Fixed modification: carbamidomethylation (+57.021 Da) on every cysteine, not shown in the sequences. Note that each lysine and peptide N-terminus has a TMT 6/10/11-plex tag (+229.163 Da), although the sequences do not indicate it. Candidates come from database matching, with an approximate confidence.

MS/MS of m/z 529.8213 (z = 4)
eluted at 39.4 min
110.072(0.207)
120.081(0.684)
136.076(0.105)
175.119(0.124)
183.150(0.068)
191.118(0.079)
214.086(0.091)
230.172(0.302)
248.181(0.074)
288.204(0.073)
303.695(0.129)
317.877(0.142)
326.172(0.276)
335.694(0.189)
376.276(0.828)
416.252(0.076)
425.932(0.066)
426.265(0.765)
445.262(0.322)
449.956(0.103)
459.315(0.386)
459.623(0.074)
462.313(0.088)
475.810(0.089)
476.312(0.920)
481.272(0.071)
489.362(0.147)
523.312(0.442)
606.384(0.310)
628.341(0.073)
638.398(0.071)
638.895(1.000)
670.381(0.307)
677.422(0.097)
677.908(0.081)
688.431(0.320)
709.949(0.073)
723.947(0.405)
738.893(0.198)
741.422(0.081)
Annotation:
110.072 imm. H
120.081 imm. F
230.172 cleaved tag
303.695 y3-64^2
317.877 b5^3
326.172 int PLD
335.694 y3^2
376.276 y1
426.265 b8^3
459.315 y2-64
476.312 b5^2
481.272 b3
523.312 y2
606.384 y3-64
638.895 b8^2
670.381 y3
677.422 y4-64
688.431 b9^2
723.947 b10^2
741.422 y4
Candidate: GHGLKPLDVAFM[Oxidation]K
Match probability: 99%
Other possibilities: nothing close
Modifications: oxidation on M12 | Elemental formula: C89[13C]12H165N20[15N]3O23S | Monoisotopic mass: 2115.2483 Da | Explained intensity: 79% | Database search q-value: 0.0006 | Cleavage: one end was not made by the enzyme | Stretches of unproven order: G1-G3, L4-K5, P6-D8

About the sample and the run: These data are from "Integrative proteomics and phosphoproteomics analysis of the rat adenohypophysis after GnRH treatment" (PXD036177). The sample material stems from Rattus norvegicus. Conditions of this sample: material: adenohypophysis; multiplexed conditions: negative control and GnRH (gonadorelin) treated. The peptides result from digestion with trypsin. Fragmentation by HCD; spectra measured on Q Exactive HF.